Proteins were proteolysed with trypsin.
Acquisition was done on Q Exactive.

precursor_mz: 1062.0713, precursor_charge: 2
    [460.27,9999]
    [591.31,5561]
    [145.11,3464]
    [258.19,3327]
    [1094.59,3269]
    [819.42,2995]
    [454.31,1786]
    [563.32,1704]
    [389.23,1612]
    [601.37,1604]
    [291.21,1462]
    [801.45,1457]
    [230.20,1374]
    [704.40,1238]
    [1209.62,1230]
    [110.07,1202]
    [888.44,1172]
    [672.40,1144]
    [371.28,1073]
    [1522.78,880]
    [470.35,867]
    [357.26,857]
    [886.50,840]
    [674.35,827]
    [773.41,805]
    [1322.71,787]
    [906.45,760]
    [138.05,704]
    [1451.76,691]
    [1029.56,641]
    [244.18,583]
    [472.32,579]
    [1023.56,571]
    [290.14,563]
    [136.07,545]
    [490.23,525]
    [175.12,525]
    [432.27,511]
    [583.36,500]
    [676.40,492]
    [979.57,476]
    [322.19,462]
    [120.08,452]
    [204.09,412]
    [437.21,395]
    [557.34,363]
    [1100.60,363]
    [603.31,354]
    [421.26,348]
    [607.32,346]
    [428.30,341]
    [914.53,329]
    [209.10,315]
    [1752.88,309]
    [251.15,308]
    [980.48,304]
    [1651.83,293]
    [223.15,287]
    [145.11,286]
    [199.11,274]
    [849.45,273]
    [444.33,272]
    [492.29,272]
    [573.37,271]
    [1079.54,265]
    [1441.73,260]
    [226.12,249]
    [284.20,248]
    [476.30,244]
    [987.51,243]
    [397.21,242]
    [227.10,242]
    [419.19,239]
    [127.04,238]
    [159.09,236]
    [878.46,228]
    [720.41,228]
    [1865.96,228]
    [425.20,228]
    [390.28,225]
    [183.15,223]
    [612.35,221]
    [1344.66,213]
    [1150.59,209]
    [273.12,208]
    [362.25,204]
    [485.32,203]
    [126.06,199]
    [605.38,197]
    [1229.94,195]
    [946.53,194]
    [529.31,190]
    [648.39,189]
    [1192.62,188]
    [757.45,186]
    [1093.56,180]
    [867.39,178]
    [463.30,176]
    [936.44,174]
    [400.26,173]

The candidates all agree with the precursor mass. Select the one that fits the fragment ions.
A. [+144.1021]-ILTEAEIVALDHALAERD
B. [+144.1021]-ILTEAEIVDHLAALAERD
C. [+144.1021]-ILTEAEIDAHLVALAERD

Option C. Matched b and y ions per candidate: 19 for A, 19 for B and 25 for C.

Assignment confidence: near certain, 99%
Assignments: 145.11 = intact tag; 258.19 = b1; 1094.59 = y10; 454.31 = b3-H2O; 601.37 = b4; 801.45 = b6; 230.20 = a1; 1209.62 = y11; 110.07 = imm(H); 672.40 = b5; 371.28 = b2; 1522.78 = y14; 886.50 = y8; 674.35 = y6; 773.41 = y7; 1322.71 = y12; 1451.76 = y13; 1029.56 = b8; 472.32 = b3; 1023.56 = y9; 290.14 = y2; 490.23 = y4; 583.36 = b4-H2O; 322.19 = internal AHL; 437.21 = internal IDAH; 1100.60 = b9; 603.31 = y5; 421.26 = internal AHLV; 914.53 = b7; 1752.88 = y16; 1651.83 = y15; 444.33 = a3; 573.37 = a4; 284.20 = internal LVA; 419.19 = y3; 1865.96 = y17; 273.12 = y2-NH3